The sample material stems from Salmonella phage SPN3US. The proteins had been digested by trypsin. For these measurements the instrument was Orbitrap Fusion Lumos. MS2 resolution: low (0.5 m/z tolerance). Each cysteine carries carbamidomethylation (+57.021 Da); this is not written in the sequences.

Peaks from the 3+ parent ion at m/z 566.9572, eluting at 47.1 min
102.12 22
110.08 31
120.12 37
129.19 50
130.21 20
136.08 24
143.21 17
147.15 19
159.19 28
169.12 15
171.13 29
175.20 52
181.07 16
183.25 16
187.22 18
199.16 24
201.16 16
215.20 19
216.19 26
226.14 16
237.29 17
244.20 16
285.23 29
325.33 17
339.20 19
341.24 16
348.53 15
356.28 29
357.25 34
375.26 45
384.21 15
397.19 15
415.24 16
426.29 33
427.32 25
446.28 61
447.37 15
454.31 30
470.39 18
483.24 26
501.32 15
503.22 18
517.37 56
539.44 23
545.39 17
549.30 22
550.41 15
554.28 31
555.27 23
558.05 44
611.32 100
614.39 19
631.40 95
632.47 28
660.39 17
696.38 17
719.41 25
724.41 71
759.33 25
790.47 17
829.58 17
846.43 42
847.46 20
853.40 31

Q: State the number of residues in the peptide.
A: The peptide has 16 residues.

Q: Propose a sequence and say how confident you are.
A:
1. HVM[+15.9949]VAGIESQNAASIR | almost certain, 99%

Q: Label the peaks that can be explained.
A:
110.08 → imm(H)
175.20 → y_1
237.29 → b_2
356.28 → a_3
375.26 → y_3
384.21 → b_3
446.28 → y_4
447.37 → y_4 iso1
483.24 → b_4
517.37 → y_5
554.28 → b_5
611.32 → b_6
614.39 → y_6-17
631.40 → y_6
632.47 → y_6 iso1
696.38 → a_7
724.41 → b_7
759.33 → y_7
846.43 → y_8
847.46 → y_8 iso1
853.40 → b_8